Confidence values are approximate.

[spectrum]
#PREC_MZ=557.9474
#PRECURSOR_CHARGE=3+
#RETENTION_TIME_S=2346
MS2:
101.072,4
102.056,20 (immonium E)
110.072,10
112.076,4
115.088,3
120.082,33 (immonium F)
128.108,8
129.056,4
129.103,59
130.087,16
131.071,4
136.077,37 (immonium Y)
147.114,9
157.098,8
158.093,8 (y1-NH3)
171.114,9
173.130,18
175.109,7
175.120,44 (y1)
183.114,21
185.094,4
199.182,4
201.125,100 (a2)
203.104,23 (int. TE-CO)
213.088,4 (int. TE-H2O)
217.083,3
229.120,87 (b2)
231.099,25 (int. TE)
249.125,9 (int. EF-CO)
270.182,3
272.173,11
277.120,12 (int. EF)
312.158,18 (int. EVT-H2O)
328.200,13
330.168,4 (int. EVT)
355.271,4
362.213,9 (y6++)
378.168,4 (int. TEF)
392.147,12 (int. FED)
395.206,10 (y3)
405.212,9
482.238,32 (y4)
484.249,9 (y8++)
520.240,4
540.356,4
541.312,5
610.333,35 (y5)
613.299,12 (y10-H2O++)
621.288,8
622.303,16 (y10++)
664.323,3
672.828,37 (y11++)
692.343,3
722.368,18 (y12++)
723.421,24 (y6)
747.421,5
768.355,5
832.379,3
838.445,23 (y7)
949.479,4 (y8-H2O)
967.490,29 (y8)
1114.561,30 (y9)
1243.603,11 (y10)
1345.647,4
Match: VEVTEFEDIKSGYR (99%)
PTMs: none
Calculated mass: 1670.8152 Da
Precursor mass error: +3.1 ppm
Share of listed intensity explained: 72%
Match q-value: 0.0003
Observed mass: 1670.820 Da

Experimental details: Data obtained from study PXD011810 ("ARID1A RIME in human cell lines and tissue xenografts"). Sample origin: Homo sapiens. Sample details: treatment: BRG1 immunoprecipitation; extract: chromatin-bound proteins (RIME); method: Q Exactive HF, data-dependent MS2, label-free. Cleaved with trypsin. Note that fragmentation was by HCD.